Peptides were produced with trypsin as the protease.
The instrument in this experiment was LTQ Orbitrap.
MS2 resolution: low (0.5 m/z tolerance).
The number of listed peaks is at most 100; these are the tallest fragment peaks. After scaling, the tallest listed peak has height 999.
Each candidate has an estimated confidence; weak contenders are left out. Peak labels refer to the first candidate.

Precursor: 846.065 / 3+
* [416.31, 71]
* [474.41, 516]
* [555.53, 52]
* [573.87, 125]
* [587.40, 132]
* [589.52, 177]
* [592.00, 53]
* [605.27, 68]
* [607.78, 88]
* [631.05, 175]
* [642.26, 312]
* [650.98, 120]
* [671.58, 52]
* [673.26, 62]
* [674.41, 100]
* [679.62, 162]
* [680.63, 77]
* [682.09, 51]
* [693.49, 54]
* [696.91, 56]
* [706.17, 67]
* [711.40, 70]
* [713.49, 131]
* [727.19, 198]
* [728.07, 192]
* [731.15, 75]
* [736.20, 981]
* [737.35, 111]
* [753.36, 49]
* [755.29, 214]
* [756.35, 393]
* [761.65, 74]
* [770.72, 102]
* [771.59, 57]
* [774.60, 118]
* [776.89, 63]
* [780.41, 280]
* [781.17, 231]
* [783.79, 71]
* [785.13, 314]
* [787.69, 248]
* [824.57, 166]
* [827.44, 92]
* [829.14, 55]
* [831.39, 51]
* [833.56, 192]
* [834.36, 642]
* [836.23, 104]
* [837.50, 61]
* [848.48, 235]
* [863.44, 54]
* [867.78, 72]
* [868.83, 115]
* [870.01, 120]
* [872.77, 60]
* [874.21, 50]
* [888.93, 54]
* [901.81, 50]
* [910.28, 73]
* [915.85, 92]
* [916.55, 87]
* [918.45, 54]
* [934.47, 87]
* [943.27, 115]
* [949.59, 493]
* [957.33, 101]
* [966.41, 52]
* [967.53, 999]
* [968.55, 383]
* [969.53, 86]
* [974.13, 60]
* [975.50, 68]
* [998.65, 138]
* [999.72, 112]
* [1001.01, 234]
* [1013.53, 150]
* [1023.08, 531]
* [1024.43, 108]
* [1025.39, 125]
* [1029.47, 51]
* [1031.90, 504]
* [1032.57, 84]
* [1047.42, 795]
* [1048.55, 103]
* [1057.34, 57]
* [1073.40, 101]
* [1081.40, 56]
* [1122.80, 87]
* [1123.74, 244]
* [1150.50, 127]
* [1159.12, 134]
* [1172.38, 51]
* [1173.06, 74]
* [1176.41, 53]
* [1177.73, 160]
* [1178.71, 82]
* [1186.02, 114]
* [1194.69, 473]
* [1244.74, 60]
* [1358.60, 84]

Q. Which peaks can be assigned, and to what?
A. y4 at 474.41, y5 at 587.40, y6 at 674.41, y13 2+ at 696.91, y16 2+ at 837.50, y8 at 848.48, b8 at 863.44, b9 at 934.47, b10-H3PO4 at 949.59, b19 2+ at 975.50, y19 2+ at 1001.01, b20-H2O 2+ at 1023.08, b10-H2O at 1029.47, b20 2+ at 1031.90, b10 at 1047.42, b10 isotope at 1048.55

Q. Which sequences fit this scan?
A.
1) VVS(ph)GLDPDAIPSDENVSSSLPTTR [0.85]
2) VVSGLDPDAIPSDENVS(ph)SSLPTTR [0.05]
Localization is not certain.

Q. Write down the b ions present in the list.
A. b8, b9, b10, b19 and b20.

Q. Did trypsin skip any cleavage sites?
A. No, none.

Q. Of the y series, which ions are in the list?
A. y4, y5, y6, y8, y13, y16 and y19.

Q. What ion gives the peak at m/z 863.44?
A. It is b8 at m/z 863.44: the first 8 residues (VVSGLDPD), charge 1+.